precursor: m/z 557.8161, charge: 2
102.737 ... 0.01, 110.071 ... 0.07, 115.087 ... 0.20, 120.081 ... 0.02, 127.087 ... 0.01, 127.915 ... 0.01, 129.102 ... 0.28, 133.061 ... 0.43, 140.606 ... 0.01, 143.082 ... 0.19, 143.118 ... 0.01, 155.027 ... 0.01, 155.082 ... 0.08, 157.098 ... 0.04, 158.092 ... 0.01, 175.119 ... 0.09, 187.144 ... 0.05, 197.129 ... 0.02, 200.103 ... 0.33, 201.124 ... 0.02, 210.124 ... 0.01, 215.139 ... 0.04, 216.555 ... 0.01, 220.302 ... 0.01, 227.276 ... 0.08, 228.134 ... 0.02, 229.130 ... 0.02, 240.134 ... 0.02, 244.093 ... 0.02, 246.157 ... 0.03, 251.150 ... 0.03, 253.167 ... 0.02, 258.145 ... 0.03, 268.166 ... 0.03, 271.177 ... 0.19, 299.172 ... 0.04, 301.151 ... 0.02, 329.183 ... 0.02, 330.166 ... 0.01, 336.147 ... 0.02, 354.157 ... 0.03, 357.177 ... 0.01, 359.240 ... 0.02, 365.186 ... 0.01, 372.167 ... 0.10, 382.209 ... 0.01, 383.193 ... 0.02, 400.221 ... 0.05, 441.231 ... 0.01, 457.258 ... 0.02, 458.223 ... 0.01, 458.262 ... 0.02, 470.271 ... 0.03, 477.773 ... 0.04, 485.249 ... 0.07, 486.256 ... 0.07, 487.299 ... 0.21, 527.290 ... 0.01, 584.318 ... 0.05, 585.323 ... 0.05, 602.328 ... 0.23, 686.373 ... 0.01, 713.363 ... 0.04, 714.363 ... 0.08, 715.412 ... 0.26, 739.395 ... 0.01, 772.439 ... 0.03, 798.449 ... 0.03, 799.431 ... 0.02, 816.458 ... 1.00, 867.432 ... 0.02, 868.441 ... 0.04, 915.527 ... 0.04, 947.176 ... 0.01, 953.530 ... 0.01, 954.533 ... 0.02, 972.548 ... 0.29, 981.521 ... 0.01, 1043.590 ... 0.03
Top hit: AAGVTLDQLAR
Match confidence: 0.99
Mods: none | Monoisotopic mass: 1113.6142 Da | Error: +3.1 ppm | Explained intensity: 72% | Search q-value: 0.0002 | Measured neutral mass: 1113.618 Da | Cleavage: one end was not made by the enzyme | Residues the ladder does not order: none
Matched peaks: {"115.087": "a(2)", "129.102": "int. GV-CO", "143.082": "b(2)", "157.098": "int. GV", "158.092": "y(1)-NH3", "175.119": "y(1)", "187.144": "int. TL-CO", "197.129": "int. TL-H2O", "200.103": "b(3)", "201.124": "int. VT", "215.139": "int. TL", "228.134": "int. AGV", "229.130": "y(2)-NH3", "240.134": "int. GVT-H2O", "244.093": "int. DQ", "246.157": "y(2)", "258.145": "int. GVT", "271.177": "a(4)", "299.172": "b(4)", "329.183": "int. AGVT", "330.166": "int. TLD", "357.177": "int. LDQ", "359.240": "y(3)", "382.209": "b(5)-H2O", "400.221": "b(5)", "458.223": "int. TLDQ", "470.271": "y(4)-NH3", "477.773": "y(9)-H2O^2+", "487.299": "y(4)", "584.318": "y(5)-H2O", "602.328": "y(5)", "715.412": "y(6)", "798.449": "y(7)-H2O", "799.431": "y(7)-NH3", "816.458": "y(7)", "915.527": "y(8)", "954.533": "y(9)-H2O", "972.548": "y(9)", "1043.590": "y(10)"}

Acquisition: Digestion was done with trypsin. The peptide ions were fragmented by HCD.